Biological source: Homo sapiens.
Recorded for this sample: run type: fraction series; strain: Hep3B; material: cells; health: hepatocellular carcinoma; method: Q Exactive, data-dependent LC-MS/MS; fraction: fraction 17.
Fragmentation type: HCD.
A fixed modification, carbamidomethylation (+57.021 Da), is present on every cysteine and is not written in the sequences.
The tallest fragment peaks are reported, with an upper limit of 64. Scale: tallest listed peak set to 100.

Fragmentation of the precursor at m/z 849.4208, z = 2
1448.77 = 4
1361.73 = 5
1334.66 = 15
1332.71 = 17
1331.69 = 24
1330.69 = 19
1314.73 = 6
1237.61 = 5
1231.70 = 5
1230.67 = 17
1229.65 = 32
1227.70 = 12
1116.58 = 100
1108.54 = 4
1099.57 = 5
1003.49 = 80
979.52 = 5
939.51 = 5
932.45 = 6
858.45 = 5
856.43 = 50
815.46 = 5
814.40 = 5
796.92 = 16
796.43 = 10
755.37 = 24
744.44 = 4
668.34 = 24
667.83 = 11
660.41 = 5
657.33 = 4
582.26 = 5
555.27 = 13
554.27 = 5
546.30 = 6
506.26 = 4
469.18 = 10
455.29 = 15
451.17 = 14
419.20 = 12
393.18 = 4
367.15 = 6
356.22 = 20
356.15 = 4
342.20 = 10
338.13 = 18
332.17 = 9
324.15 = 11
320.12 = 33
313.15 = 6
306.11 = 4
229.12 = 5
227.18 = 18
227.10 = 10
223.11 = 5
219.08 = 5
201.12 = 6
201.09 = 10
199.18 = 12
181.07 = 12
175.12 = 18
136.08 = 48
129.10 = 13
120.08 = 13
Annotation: y9 (1116.58), y8 (1003.49), y7 (856.43), immonium Y (136.08), b3-H2O (320.12), y10 (1229.65), y6 (755.37), y5 (668.34), int IL (227.18), y1 (175.12), b3 (338.13), b4-H2O (451.17), immonium F (120.08), y4 (555.27), int SSMI (419.20), int IL-CO (199.18), b4 (469.18), int SMI (332.17), int SL (201.12), int SM (219.08), y9-NH3 (1099.57), a5 (554.27), b5 (582.26), a2 (223.11), int SSM (306.11)
Best match: YSSMILFTSLNHER (high)
Elemental formula: C75H116N20O23S
Monoisotopic mass: 1696.8243 Da
Precursor mass error: +1.6 ppm
Explained intensity: 62%
Precursor neutral mass: 1696.827 Da
Order taken from the database: Y1-S3, N11-E13